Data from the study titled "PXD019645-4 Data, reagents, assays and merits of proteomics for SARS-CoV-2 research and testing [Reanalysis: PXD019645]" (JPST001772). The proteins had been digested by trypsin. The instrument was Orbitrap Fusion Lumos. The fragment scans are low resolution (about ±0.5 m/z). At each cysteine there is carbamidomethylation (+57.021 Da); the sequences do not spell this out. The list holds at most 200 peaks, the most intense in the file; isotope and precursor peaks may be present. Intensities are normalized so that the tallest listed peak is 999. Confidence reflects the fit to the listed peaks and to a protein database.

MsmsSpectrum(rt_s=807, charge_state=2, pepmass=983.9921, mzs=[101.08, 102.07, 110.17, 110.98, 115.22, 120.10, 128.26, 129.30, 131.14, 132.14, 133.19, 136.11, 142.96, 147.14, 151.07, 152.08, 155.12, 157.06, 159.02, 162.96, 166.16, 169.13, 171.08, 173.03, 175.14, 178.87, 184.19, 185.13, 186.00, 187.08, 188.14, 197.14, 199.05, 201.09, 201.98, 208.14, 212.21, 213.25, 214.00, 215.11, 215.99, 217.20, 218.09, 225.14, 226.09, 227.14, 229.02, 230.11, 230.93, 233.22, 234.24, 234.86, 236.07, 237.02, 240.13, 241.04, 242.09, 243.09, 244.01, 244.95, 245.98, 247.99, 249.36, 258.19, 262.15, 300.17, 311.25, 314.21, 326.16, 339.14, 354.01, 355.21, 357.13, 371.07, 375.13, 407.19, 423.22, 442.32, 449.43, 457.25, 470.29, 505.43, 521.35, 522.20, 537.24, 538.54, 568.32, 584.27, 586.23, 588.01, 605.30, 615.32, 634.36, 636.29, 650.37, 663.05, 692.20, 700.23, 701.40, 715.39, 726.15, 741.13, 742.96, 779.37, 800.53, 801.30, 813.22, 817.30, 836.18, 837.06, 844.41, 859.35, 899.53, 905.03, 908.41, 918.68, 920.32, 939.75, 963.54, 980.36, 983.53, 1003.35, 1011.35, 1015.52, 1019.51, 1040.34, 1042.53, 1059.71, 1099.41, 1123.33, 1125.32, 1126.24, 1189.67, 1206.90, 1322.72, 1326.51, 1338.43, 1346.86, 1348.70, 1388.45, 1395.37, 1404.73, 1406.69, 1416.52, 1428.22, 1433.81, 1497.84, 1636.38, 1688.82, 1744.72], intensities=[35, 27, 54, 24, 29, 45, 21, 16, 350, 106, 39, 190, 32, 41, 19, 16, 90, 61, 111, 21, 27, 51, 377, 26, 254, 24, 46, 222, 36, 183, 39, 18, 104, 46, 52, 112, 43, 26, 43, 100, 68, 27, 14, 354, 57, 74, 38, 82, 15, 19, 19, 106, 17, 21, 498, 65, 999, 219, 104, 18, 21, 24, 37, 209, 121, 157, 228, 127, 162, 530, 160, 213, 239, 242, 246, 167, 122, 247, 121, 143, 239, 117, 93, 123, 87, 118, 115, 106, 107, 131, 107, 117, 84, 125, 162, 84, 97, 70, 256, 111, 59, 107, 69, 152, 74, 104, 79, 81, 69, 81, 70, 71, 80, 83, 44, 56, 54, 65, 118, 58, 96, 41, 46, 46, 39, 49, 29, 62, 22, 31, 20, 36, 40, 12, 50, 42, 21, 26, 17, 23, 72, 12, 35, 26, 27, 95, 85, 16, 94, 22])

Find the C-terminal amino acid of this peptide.
Lysine, written K.

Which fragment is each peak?
147.14 → y1 +K
407.19 → y3 +M(ox)L
521.35 → y4 +N
650.37 → y5 +E
779.37 → y6 +E
908.41 → y7 +E
171.08 → b2 +AV
258.19 → b3 +S
357.13 → b4 +V
470.29 → b5 +L
844.41 → b8 +LNF
1059.71 → b10 +SQ
242.09 → y2-18
1019.51 → y8-17
240.13 → b3-18
339.14 → b4-18
1042.53 → b10-17
230.11 → a3
442.32 → a5
120.10 → immonium F

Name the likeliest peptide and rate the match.
AVSVLLNFSQEEENM(ox)LK
How sure: 0.99

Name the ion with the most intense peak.
Assignment for m/z 242.09: y2-18, i.e. the last 2 residues (LK), charge 1+ after loss of water.